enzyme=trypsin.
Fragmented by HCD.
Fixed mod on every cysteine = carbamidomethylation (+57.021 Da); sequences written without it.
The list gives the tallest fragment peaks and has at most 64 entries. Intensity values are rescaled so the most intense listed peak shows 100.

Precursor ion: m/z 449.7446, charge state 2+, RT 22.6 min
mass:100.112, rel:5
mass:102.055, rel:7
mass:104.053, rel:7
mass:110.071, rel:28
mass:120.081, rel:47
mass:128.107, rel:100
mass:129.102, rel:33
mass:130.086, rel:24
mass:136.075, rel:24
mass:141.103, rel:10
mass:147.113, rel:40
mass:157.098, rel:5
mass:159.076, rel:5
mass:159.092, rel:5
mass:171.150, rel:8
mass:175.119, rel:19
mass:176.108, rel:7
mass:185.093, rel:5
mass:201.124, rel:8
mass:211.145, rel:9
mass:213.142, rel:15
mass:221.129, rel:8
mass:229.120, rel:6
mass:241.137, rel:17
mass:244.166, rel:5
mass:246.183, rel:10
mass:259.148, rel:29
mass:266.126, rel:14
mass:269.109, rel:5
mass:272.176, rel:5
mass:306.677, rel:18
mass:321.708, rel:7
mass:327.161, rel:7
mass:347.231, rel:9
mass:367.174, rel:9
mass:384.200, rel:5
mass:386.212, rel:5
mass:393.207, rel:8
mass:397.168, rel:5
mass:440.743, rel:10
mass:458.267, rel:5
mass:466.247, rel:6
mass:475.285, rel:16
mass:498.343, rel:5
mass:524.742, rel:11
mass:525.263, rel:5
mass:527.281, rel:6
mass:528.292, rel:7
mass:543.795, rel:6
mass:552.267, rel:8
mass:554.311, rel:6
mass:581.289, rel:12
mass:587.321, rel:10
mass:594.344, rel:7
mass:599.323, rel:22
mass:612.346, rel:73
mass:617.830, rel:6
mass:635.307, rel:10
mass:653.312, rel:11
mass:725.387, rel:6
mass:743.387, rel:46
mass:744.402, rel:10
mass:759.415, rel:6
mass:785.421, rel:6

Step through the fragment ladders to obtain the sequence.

From precursor m/z 449.7446 and charge 2+, the neutral mass comes to 897.475 Da.

y series, read from the C-terminus, beginning at water plus a proton (19.018):
y1 147.113: +128.095 = K
y2 246.183: +99.070 = V
y3 347.231: +101.048 = T
y4 475.285: +128.054 = Q
y5 612.346: +137.061 = H
y6 743.387: +131.041 = M
From the final y ion to the full peptide (MH+): 155.09 = L/I with the terminal +42.01

b ladder, starting at 1.007 for a proton, read from the N-terminus:
b(n) 552.267: +551.260 = an unresolved gap
b(n) 653.312: +101.045 = T
MH+ minus water minus the last b ion: 227.16 = a gap (could be K + V, in either order)

The peptide in the match is [Acetyl]-IMHQTVK, at 897.474 Da by calculation. The steps do not tell L from I, so the letters chosen there are not shown by the ladders.

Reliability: near certain, 99%
Assignments: 104.053 -> imm M, 110.071 -> imm H, 128.107 -> a1, 129.102 -> y1-18, 130.086 -> y1-17, 147.113 -> y1, 201.124 -> internal TV, 246.183 -> y2, 259.148 -> a2, 266.126 -> internal HQ, 269.109 -> internal MH, 306.677 -> y5^2+, 327.161 -> b5^2+, 347.231 -> y3, 367.174 -> internal HQT, 397.168 -> internal MHQ, 440.743 -> precursor-18^2+, 458.267 -> y4-17, 475.285 -> y4, 552.267 -> b4, 594.344 -> y5-18, 612.346 -> y5, 635.307 -> b5-18, 653.312 -> b5, 725.387 -> y6-18, 743.387 -> y6